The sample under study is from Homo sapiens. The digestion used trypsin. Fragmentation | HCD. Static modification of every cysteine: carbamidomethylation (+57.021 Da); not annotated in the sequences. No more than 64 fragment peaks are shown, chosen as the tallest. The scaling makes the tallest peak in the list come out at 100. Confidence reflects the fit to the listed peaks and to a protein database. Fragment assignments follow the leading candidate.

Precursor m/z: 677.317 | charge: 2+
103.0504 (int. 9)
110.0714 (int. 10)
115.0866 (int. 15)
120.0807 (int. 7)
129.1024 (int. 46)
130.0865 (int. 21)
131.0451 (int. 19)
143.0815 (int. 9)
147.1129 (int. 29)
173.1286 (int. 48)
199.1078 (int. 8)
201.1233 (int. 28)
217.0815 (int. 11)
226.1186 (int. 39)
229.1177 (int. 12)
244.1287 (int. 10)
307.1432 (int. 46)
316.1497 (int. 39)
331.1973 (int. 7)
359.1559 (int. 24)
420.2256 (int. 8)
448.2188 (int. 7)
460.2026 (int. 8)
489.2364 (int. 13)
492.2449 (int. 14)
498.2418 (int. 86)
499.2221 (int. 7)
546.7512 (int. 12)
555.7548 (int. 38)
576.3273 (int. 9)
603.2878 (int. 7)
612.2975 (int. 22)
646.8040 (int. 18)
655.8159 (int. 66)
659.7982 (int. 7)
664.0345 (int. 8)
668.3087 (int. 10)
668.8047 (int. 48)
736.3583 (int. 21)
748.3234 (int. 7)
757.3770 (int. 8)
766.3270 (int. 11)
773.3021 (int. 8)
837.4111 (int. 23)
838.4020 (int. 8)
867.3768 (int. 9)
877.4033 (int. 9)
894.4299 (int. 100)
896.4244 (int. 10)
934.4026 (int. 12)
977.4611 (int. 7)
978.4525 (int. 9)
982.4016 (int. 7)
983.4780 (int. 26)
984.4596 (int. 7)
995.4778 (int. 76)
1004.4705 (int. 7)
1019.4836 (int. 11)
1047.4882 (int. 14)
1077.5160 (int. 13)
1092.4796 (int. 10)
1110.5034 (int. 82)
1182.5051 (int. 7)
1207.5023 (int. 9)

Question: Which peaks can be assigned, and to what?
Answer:
| m/z | ion |
|---|---|
| 147.1129 | y1 |
| 307.1432 | y2 |
| 420.2256 | y3 |
| 576.3273 | y4 |
| 736.3583 | y5 |
| 837.4111 | y6 |
| 894.4299 | y7 |
| 995.4778 | y8 |
| 498.2418 | y8^2+ |
| 1110.5034 | y9 |
| 555.7548 | y9^2+ |
| 612.2975 | y10^2+ |
| 131.0451 | b1 |
| 244.1287 | b2 |
| 359.1559 | b3 |
| 460.2026 | b4 |
| 934.4026 | b8 |
| 1047.4882 | b9 |
| 129.1024 | y1-H2O |
| 130.0865 | y1-NH3 |
| 877.4033 | y7-NH3 |
| 977.4611 | y8-H2O |
| 978.4525 | y8-NH3 |
| 489.2364 | y8-H2O^2+ |
| 546.7512 | y9-H2O^2+ |
| 603.2878 | y10-H2O^2+ |
| 226.1186 | b2-H2O |
| 103.0504 | a1 |
| 668.3087 | parent-H2O^2+ |
| 668.8047 | parent-NH3^2+ |
| 201.1233 | LD-CO internal |
| 217.0815 | DT internal |
| 229.1177 | LD internal |

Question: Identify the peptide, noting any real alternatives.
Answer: [Carbamyl]-SLDTGTCRICK, probability 0.99

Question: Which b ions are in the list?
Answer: b1, b2, b3, b4, b8 and b9.

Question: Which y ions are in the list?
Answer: y1, y2, y3, y4, y5, y6, y7, y8, y9 and y10.

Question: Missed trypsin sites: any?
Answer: 1 altogether: after R8.

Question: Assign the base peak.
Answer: m/z 894.4299 represents y7, namely the last 7 residues (GTCRICK), charge 1+.